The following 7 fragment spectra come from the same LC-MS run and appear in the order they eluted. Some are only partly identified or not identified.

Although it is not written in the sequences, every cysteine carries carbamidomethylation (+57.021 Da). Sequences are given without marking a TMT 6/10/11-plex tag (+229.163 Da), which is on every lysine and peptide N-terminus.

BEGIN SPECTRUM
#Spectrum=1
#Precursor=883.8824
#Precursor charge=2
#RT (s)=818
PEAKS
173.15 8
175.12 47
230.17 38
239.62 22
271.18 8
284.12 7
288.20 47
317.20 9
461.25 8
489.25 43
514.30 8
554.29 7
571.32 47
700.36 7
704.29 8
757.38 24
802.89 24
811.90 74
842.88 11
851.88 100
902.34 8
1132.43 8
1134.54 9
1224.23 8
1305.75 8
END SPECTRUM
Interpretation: SGDY[+79.9663]STM[+15.9949]EGPELR 65% / SGDYS[+79.9663]TM[+15.9949]EGPELR 20% / SGDYST[+79.9663]M[+15.9949]EGPELR 10%
Fragment matches for the leading candidate: precursor-CH4SO^2 at 851.88, y1 at 175.12, y5 at 571.32, y2 at 288.20, b3 at 489.25, tag ion at 230.17, b1 at 317.20, y4 at 514.30, y2-NH3 at 271.18, b6-H2O at 902.34, a3 at 461.25, b8-CH4SO at 1132.43, y6 at 700.36, y5-NH3 at 554.29, internal EGP at 284.12

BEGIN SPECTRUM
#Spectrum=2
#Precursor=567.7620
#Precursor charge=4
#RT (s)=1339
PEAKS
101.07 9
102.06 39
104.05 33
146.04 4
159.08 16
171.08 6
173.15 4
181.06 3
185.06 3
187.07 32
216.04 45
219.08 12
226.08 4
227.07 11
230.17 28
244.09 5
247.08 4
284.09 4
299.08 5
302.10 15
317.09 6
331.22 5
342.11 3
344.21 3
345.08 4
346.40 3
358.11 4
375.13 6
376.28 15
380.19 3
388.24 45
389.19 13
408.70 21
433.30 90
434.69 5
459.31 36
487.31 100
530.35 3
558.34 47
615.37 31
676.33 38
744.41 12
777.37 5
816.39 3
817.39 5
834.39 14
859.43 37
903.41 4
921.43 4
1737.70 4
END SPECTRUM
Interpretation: TGVAGEDMQDNSGTY[+79.9663]GK 99%
Modified residues: phosphorylation on Y15; Elemental formula: C85[13C]8H149N22[15N]2O37PS; Theoretical neutral mass: 2267.0183 Da; Precursor mass error: +0.3 ppm; Matched intensity: 92%; Backbone bonds with an ion: 13 of 16; Residues the ladder does not order: M8-N11
Fragment matches: b3 at 487.31, y2 at 433.30, b4 at 558.34, b2 at 388.24, immonium Y(ph) at 216.04, immonium E at 102.06, y3 at 676.33, b7 at 859.43, a3 at 459.31, immonium M at 104.05, internal GE at 187.07, b5 at 615.37, tag ion at 230.17, y5-H2O^2 at 408.70, internal GT at 159.08, internal GED at 302.10, y1 at 376.28, y5 at 834.39, y4^2 at 389.19, internal DM-CO at 219.08, b6 at 744.41, immonium Q at 101.07, internal DMQ at 375.13, internal TY[+79.9663]-CO at 317.09, internal QD at 244.09, b1 at 331.22, y4 at 777.37, y6 at 921.43, internal TY[+79.9663] at 345.08, internal GED-H2O at 284.09, internal DM at 247.08, y6-H2O at 903.41, a4 at 530.35, y5-H2O at 816.39, y4-H2O^2 at 380.19

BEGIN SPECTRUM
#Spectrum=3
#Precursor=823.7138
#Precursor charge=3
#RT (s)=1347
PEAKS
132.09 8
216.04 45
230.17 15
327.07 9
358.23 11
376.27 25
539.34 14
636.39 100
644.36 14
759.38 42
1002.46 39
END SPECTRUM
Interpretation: QQSADQDAESAY[+79.9663]TEPYK 55% / QQSADQDAES[+79.9663]AYTEPYK 20% / QQSADQDAESAYT[+79.9663]EPYK 15%
Fragment matches for the leading candidate: y3 at 636.39, immonium Y(ph) at 216.04, b5 at 759.38, b7 at 1002.46, y1 at 376.27, tag ion at 230.17, y2 at 539.34, b4 at 644.36, b1 at 358.23

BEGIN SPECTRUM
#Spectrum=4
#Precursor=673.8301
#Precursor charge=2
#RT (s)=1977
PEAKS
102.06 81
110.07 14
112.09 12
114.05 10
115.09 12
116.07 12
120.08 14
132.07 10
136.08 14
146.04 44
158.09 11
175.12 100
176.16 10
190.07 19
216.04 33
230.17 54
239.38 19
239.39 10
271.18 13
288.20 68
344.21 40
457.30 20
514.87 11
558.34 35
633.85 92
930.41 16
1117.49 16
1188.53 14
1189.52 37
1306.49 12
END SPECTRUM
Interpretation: NITY[+79.9663]EELR 99%
Modified residues: phosphorylation on Y4; Elemental formula: C53[13C]4H93N13[15N]O21P; Theoretical neutral mass: 1345.6482 Da; Precursor mass error: -1.9 ppm; Matched intensity: 58%; Backbone bonds with an ion: 6 of 7; Residues the ladder does not order: Y4-E5
Fragment matches: y1 at 175.12, immonium E at 102.06, y2 at 288.20, tag ion at 230.17, b1 at 344.21, b3 at 558.34, immonium Y(ph) at 216.04, b2 at 457.30, b5 at 930.41, immonium Y at 136.08, y2-NH3 at 271.18, immonium R-NH3 at 112.09, y1-NH3 at 158.09

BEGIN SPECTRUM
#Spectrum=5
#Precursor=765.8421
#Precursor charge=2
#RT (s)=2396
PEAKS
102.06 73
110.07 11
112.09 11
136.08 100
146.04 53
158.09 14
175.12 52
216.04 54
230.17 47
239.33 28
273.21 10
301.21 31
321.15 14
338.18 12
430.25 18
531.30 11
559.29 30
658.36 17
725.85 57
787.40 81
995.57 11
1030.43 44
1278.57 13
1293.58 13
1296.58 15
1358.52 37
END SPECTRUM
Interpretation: AEEVEY[+79.9663]YYR 95%
Modified residues: phosphorylation on Y6; Elemental formula: C64[13C]4H97N13[15N]O24P; Theoretical neutral mass: 1529.6642 Da; Precursor mass error: +3.5 ppm; Matched intensity: 72%; Backbone bonds with an ion: 8 of 8; Residues the ladder does not order: none
Fragment matches: immonium Y at 136.08, b5 at 787.40, immonium E at 102.06, immonium Y(ph) at 216.04, y1 at 175.12, tag ion at 230.17, b6 at 1030.43, b1 at 301.21, b3 at 559.29, b2 at 430.25, b4 at 658.36, y1-NH3 at 158.09, y2-NH3 at 321.15, y2 at 338.18, immonium R-NH3 at 112.09, a3 at 531.30, a1 at 273.21

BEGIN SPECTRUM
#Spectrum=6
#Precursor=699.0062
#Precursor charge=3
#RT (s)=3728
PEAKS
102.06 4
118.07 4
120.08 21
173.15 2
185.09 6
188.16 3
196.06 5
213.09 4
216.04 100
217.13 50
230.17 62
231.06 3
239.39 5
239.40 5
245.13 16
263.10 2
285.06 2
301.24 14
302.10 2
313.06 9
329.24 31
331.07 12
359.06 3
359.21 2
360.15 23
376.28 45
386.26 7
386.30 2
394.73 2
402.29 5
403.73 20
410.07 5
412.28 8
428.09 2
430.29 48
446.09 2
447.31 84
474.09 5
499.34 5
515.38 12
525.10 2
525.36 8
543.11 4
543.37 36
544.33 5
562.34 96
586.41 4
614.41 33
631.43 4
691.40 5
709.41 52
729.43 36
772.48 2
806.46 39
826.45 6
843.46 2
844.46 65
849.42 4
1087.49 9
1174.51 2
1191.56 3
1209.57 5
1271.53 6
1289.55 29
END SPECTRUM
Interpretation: VTIADDY[+79.9663]SDPFDAK 95%
Modified residues: phosphorylation on Y7; Elemental formula: C85[13C]8H142N17[15N]2O33P; Theoretical neutral mass: 2093.9964 Da; Precursor mass error: +0.2 ppm; Matched intensity: 93%; Backbone bonds with an ion: 13 of 13; Residues the ladder does not order: none
Fragment matches: immonium Y(ph) at 216.04, y3 at 562.34, y2 at 447.31, b6 at 844.46, tag ion at 230.17, y4 at 709.41, internal PF-CO at 217.13, b2 at 430.29, y1 at 376.28, y5 at 806.46, b3 at 543.37, b5 at 729.43, b4 at 614.41, b1 at 329.24, b9 at 1289.55, internal DPF at 360.15, immonium F at 120.08, y5^2 at 403.73, internal PF at 245.13, a1 at 301.24, internal Y[+79.9663]S at 331.07, a3 at 515.38, internal Y[+79.9663]S-H2O at 313.06, b7 at 1087.49, b3-H2O at 525.36, b2-H2O at 412.28, b9-H2O at 1271.53, b6-H2O at 826.45, internal DP-CO at 185.09, a2 at 402.29, internal DDY[+79.9663] at 474.09, y3-H2O at 544.33, y4-H2O at 691.40, internal DP at 213.09, a4 at 586.41, internal DY[+79.9663] at 359.06, internal DD at 231.06, internal DY[+79.9663]S-H2O at 428.09, internal DY[+79.9663]S at 446.09, internal FD at 263.10, internal ADD at 302.10, y5-H2O^2 at 394.73, b8 at 1174.51

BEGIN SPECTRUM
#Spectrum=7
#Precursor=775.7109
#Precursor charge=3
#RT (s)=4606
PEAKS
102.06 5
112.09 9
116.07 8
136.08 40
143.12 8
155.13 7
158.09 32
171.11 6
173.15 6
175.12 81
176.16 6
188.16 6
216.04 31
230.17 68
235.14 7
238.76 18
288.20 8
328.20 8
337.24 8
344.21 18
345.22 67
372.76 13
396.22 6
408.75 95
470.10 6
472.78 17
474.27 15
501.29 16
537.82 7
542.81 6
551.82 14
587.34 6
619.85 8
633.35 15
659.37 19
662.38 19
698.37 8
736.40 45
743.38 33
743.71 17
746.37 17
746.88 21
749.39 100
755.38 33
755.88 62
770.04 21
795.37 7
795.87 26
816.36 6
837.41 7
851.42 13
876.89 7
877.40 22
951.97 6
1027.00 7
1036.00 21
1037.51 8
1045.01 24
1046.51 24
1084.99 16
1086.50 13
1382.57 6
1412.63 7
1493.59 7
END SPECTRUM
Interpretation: NKDQGTY[+79.9663]EDYVEGLR 85% / NKDQGT[+79.9663]YEDYVEGLR 10%
Modified residues: phosphorylation on Y7; Elemental formula: C92[13C]8H156N23[15N]2O36P; Theoretical neutral mass: 2324.1092 Da; Precursor mass error: +0.7 ppm; Matched intensity: 47%; Backbone bonds with an ion: 11 of 14; Residues the ladder does not order: K2-D3, Y7-E8, Y10-V11
Fragment matches for the leading candidate: b3^2 at 408.75, y1 at 175.12, tag ion at 230.17, y3 at 345.22, y6 at 736.40, immonium Y at 136.08, y1-NH3 at 158.09, immonium Y(ph) at 216.04, precursor-NH3^3 at 770.04, b1 at 344.21, b4^2 at 472.78, b5^2 at 501.29, y4 at 474.27, b6^2 at 551.82, y7 at 851.42, immonium R-NH3 at 112.09, y3-NH3 at 328.20, y2 at 288.20, b9^2 at 795.37, b6-H2O^2 at 542.81, immonium E at 102.06

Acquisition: The biological material was derived from Homo sapiens. The enzyme used for digestion was trypsin. Peptides were fragmented with HCD and the spectra were recorded on Q Exactive.